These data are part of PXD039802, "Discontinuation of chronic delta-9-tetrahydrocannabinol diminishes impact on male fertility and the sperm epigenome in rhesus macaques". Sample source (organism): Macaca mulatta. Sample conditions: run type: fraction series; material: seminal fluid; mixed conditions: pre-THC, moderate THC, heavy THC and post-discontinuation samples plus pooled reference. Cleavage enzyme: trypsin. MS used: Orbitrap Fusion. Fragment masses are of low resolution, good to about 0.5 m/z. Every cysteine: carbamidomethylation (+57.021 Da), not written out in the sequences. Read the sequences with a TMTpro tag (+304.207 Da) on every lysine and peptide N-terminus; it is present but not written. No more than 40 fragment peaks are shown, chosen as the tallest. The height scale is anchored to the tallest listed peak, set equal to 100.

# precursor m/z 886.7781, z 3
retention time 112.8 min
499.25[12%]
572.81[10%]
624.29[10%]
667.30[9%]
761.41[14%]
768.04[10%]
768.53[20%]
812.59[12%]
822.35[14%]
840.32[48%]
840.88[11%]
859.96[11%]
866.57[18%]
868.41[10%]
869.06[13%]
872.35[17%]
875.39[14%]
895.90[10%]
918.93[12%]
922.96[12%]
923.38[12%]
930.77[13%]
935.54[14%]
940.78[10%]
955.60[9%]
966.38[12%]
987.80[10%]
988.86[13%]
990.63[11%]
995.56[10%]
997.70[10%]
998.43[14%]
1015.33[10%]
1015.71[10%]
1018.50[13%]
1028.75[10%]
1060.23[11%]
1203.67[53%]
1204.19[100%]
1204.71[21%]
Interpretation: GPLINSEFYTGWLDHWGQPH, 90%
Modifications: only the fixed ones; Monoisotopic mass: 2657.2988 Da; Precursor mass error: +5.2 ppm; Intensity explained: 22%; Cleavages seen: 6 of 19; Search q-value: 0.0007; Observed mass: 2657.312 Da; Order not shown by the fragments: G1-I4, S6-E7, F8-D14, W16-Q18, P19-H20
Fragment assignments:
499.25[12%] [unassigned]
572.81[10%] [unassigned]
624.29[10%] [y5]
667.30[9%] [y11++ or b4-H2O]
761.41[14%] [y6]
768.04[10%] [unassigned]
768.53[20%] [unassigned]
812.59[12%] [unassigned]
822.35[14%] [y13++]
840.32[48%] [unassigned]
840.88[11%] [unassigned]
859.96[11%] [unassigned]
866.57[18%] [unassigned]
868.41[10%] [unassigned]
869.06[13%] [unassigned]
872.35[17%] [unassigned]
875.39[14%] [unassigned]
895.90[10%] [unassigned]
918.93[12%] [unassigned]
922.96[12%] [unassigned]
923.38[12%] [unassigned]
930.77[13%] [y15++]
935.54[14%] [unassigned]
940.78[10%] [unassigned]
955.60[9%] [unassigned]
966.38[12%] [unassigned]
987.80[10%] [y16++]
988.86[13%] [unassigned]
990.63[11%] [unassigned]
995.56[10%] [unassigned]
997.70[10%] [unassigned]
998.43[14%] [unassigned]
1015.33[10%] [unassigned]
1015.71[10%] [b7]
1018.50[13%] [b15++]
1028.75[10%] [unassigned]
1060.23[11%] [unassigned]
1203.67[53%] [b18++]
1204.19[100%] [unassigned]
1204.71[21%] [unassigned]